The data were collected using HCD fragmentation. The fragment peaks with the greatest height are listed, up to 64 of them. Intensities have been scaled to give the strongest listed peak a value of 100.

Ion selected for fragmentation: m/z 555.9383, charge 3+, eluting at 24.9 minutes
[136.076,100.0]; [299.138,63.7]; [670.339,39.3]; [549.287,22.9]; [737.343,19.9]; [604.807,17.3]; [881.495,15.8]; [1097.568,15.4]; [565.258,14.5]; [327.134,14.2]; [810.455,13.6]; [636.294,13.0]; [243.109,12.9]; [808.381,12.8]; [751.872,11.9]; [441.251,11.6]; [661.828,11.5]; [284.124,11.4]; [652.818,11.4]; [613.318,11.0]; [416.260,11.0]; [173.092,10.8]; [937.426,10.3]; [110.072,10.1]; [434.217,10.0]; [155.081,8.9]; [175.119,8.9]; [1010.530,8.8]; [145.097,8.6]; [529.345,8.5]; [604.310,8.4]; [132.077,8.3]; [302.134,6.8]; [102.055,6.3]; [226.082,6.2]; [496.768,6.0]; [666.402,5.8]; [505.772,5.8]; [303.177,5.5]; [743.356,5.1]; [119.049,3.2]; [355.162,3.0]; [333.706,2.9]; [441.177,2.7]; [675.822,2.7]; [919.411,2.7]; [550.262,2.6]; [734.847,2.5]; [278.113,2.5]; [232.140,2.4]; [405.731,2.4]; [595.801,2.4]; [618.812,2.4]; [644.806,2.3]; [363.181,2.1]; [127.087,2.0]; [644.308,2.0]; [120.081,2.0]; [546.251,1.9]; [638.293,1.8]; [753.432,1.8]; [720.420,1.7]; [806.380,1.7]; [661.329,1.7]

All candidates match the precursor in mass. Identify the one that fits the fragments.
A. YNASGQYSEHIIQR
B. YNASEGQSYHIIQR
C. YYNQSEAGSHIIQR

Option C.

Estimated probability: 99%
Labelled peaks: 102.055 E immonium; 110.072 H immonium; 136.076 Y immonium; 175.119 y1; 243.109 internal NQ; 278.113 internal YN; 299.138 a2; 303.177 y2; 327.134 b2; 333.706 y5^2; 405.731 y7^2; 416.260 y3; 441.177 b3; 441.251 y8^2; 496.768 y9-H2O^2; 505.772 y9^2; 529.345 y4; 549.287 y10^2; 550.262 p-NH3^3; 604.310 y11-H2O^2; 604.807 y11-NH3^2; 613.318 y11^2; 661.329 y12-H2O^2; 661.828 y12-NH3^2; 666.402 y5; 670.339 y12^2; 737.343 b13-H2O^2; 743.356 y13-NH3^2; 751.872 y13^2; 753.432 y6; 810.455 y7; 881.495 y8; 1010.530 y9; 1097.568 y10